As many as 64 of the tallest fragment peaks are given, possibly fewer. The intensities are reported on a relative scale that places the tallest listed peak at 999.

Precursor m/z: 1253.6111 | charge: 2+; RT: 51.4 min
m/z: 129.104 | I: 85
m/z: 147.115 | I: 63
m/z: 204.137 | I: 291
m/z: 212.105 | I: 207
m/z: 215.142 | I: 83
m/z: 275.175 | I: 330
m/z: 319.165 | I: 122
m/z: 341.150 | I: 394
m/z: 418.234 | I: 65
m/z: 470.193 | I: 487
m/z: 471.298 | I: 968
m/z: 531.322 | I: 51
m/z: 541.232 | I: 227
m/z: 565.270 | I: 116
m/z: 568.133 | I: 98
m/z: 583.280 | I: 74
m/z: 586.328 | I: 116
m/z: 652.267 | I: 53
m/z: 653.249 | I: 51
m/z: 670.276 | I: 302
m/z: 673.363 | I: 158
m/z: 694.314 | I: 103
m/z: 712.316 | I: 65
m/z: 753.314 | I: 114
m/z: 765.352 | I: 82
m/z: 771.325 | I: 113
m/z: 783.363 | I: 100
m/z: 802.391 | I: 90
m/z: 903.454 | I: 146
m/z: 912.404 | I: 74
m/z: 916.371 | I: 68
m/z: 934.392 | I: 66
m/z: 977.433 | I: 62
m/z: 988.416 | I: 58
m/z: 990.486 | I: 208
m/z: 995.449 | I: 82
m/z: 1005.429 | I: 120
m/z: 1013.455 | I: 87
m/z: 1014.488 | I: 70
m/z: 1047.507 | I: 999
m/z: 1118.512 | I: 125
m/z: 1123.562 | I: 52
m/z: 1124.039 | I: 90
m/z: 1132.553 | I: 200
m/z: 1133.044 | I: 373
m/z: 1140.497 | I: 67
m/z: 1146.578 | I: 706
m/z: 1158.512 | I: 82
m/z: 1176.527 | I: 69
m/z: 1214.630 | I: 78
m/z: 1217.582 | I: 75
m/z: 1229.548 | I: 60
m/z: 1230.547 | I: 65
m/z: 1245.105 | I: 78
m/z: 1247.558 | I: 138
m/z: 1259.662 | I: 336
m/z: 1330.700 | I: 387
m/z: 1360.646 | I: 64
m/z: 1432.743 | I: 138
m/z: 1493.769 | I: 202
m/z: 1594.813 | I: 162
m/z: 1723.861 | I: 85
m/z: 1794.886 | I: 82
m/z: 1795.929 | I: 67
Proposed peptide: ELPNEEAETYAIVGSTESDPVAGK (prob. 0.99)
Monoisotopic mass: 2505.1759 Da | Precursor mass error: +12.7 ppm | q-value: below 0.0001 | Protein match: Transcription elongation factor GreA (greA, A0AB35FXM0) | Organism: Leuconostoc gelidum | Order not fixed by the main ion series: E1-L2, P3-E5, T16-E17, P20-V21
Fragment matches:
m/z: 129.104 | I: 85 [y1-H2O+]
m/z: 147.115 | I: 63 [y1+]
m/z: 204.137 | I: 291 [y2+]
m/z: 212.105 | I: 207 [internal-PN]
m/z: 215.142 | I: 83 [a2+]
m/z: 275.175 | I: 330 [y3+]
m/z: 319.165 | I: 122 [unassigned]
m/z: 341.150 | I: 394 [internal-PNE]
m/z: 418.234 | I: 65 [unassigned]
m/z: 470.193 | I: 487 [internal-PNEE]
m/z: 471.298 | I: 968 [y5+]
m/z: 531.322 | I: 51 [unassigned]
m/z: 541.232 | I: 227 [internal-PNEEA]
m/z: 565.270 | I: 116 [b5-H2O+]
m/z: 568.133 | I: 98 [unassigned]
m/z: 583.280 | I: 74 [b5+]
m/z: 586.328 | I: 116 [y6+]
m/z: 652.267 | I: 53 [unassigned]
m/z: 653.249 | I: 51 [unassigned]
m/z: 670.276 | I: 302 [internal-PNEEAE]
m/z: 673.363 | I: 158 [y7+]
m/z: 694.314 | I: 103 [b6-H2O+]
m/z: 712.316 | I: 65 [unassigned]
m/z: 753.314 | I: 114 [unassigned]
m/z: 765.352 | I: 82 [b7-H2O+]
m/z: 771.325 | I: 113 [unassigned]
m/z: 783.363 | I: 100 [b7+]
m/z: 802.391 | I: 90 [unassigned]
m/z: 903.454 | I: 146 [y9+]
m/z: 912.404 | I: 74 [b8+]
m/z: 916.371 | I: 68 [unassigned]
m/z: 934.392 | I: 66 [unassigned]
m/z: 977.433 | I: 62 [unassigned]
m/z: 988.416 | I: 58 [unassigned]
m/z: 990.486 | I: 208 [y10+]
m/z: 995.449 | I: 82 [b9-H2O+]
m/z: 1005.429 | I: 120 [unassigned]
m/z: 1013.455 | I: 87 [b9+]
m/z: 1014.488 | I: 70 [unassigned]
m/z: 1047.507 | I: 999 [y11+]
m/z: 1118.512 | I: 125 [unassigned]
m/z: 1123.562 | I: 52 [unassigned]
m/z: 1124.039 | I: 90 [y22-NH3++]
m/z: 1132.553 | I: 200 [y22++]
m/z: 1133.044 | I: 373 [unassigned]
m/z: 1140.497 | I: 67 [unassigned]
m/z: 1146.578 | I: 706 [y12+]
m/z: 1158.512 | I: 82 [b10-H2O+]
m/z: 1176.527 | I: 69 [b10+]
m/z: 1214.630 | I: 78 [unassigned]
m/z: 1217.582 | I: 75 [unassigned]
m/z: 1229.548 | I: 60 [b11-H2O+]
m/z: 1230.547 | I: 65 [b11-H2O+ 13C]
m/z: 1245.105 | I: 78 [precursor-NH3++]
m/z: 1247.558 | I: 138 [b11+]
m/z: 1259.662 | I: 336 [y13+]
m/z: 1330.700 | I: 387 [y14+]
m/z: 1360.646 | I: 64 [b12+]
m/z: 1432.743 | I: 138 [unassigned]
m/z: 1493.769 | I: 202 [y15+]
m/z: 1594.813 | I: 162 [y16+]
m/z: 1723.861 | I: 85 [y17+]
m/z: 1794.886 | I: 82 [y18+]
m/z: 1795.929 | I: 67 [unassigned]

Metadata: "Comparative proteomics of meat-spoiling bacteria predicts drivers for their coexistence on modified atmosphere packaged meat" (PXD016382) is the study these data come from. The proteins had been digested by trypsin. Which instrument and fragmentation? Q Exactive HF-X and HCD.